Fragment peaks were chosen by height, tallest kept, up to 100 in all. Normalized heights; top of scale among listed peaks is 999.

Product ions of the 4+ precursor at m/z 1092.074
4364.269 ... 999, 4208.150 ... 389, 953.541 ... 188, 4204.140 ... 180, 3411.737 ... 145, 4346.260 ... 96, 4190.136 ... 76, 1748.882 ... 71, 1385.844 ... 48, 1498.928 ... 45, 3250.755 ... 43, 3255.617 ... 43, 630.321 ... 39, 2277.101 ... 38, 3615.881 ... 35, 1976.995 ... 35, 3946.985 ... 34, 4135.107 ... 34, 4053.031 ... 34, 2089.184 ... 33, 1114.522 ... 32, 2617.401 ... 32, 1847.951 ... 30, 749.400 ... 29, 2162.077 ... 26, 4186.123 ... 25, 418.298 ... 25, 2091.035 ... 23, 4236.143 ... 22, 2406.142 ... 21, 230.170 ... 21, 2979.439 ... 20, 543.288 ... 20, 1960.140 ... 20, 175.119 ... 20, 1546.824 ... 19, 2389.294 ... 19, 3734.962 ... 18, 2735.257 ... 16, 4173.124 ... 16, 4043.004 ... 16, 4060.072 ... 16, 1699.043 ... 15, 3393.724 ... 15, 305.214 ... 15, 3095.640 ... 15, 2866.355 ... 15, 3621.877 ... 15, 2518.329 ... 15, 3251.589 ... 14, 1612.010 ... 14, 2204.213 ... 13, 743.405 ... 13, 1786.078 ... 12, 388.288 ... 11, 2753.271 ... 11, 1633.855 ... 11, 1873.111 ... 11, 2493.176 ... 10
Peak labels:
| m/z | ion |
|---|---|
| 175.119 | y_1 +R |
| 543.288 | y_5 |
| 630.321 | y_6 +S |
| 743.405 | y_7 +I |
| 953.541 | y_9 +PL |
| 1385.844 | y_10 +K[+304.2071] |
| 1498.928 | y_11 +L |
| 1612.010 | y_12 +I |
| 1699.043 | y_13 +S |
| 1786.078 | y_14 +S |
| 1873.111 | y_15 +S |
| 1960.140 | y_16 +S |
| 2089.184 | y_17 +E |
| 2204.213 | y_18 +D |
| 2389.294 | y_20 +NA |
| 2518.329 | y_21 +E |
| 2617.401 | y_22 +V |
| 418.298 | b_1 +[+304.2071]-I |
| 749.400 | b_4 +SEN[+0.9840] |
| 1114.522 | b_7 +YSD |
| 1546.824 | b_8 +K[+304.2071] |
| 1633.855 | b_9 +S |
| 1748.882 | b_10 +D |
| 1847.951 | b_11 +V |
| 1976.995 | b_12 +E |
| 2091.035 | b_13 +N |
| 2162.077 | b_14 +A |
| 2277.101 | b_15 +D |
| 2406.142 | b_16 +E |
| 2493.176 | b_17 +S |
| 4173.124 | b_31-H2O |
| 305.214 | intact tag |
Proposed peptide: [+304.2071]-ISEN[+0.9840]YSDK[+304.2071]SDVENADESSSSILK[+304.2071]PLISPAAER [95%]
Mods: a TMTpro tag on the N-terminus, deamidation on N4, a TMTpro tag on K8 and a TMTpro tag on K23
Formula: C169[13C]21H309N41[15N]6O68
Share of listed intensity explained: 29%
Bonds covered: 23 of 31
Observed mass: 4364.267 Da

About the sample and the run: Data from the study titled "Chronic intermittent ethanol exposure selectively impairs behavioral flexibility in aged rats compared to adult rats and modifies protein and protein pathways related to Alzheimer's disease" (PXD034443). Organism of origin: Rattus norvegicus. The sample: material: hippocampus; time: young adult (8 weeks old at start); tmt mix: ethanol gavage and water gavage rats; fraction: 22. Cleavage enzyme: trypsin. Instrument = Q Exactive HF.